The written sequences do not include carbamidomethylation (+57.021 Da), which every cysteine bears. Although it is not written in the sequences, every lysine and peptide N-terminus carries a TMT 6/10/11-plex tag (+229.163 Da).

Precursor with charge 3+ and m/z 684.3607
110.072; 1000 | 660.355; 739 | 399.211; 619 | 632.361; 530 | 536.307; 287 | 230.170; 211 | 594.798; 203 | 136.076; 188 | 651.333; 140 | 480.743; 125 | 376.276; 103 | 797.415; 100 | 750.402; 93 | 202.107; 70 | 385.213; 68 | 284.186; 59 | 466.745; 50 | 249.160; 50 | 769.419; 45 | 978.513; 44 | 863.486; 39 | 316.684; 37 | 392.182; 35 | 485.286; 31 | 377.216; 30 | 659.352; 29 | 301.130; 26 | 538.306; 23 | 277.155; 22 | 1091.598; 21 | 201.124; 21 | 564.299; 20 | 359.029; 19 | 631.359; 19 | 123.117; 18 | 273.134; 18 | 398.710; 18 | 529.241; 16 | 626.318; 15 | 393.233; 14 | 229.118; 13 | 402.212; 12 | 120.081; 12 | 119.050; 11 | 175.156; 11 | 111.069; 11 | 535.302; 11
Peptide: YD(-h2o)GIHYLDIVDCK [fairly confident, 85%]; else something unlisted [doubtful, 15%]
Modifications: dehydration on D2; Molecular formula: C88[13C]8H145N19[15N]2O26S; Precursor mass error: +0.2 ppm; Matched intensity: 89%; Source protein: Titin (Ttn, A2ASS6); Protein positions: 1897-1909; Stretches of unproven order: D2-I4
What each peak is: 110.072 [immonium H], 136.076 [immonium Y], 201.124 [LD-CO internal], 229.118 [LD internal], 230.170 [whole tag], 249.160 [YL-CO internal], 273.134 [HY-CO internal], 277.155 [YL internal], 301.130 [HY internal], 376.276 [y1], 392.182 [YLD internal], 393.233 [b1], 399.211 [b5++], 480.743 [b6++], 529.241 [HYLD internal], 536.307 [y2], 594.798 [b8++], 632.361 [a4], 651.333 [y3], 660.355 [b4], 750.402 [y4], 769.419 [a5], 797.415 [b5], 863.486 [y5], 978.513 [y6], 1091.598 [y7]

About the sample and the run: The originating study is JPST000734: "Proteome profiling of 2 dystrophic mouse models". Organism(s): Mus musculus. Conditions of this sample: strain: C57BL/6 background; material: tibialis anterior muscle; health: mixed: healthy and Duchenne muscular dystrophy models; multiplexed genotypes: wild type, mdx, mdx52 (3 mice each); fraction: IEF fraction 39. Proteins were cut into peptides with trypsin. Note that the data were acquired on Q Exactive with HCD fragmentation.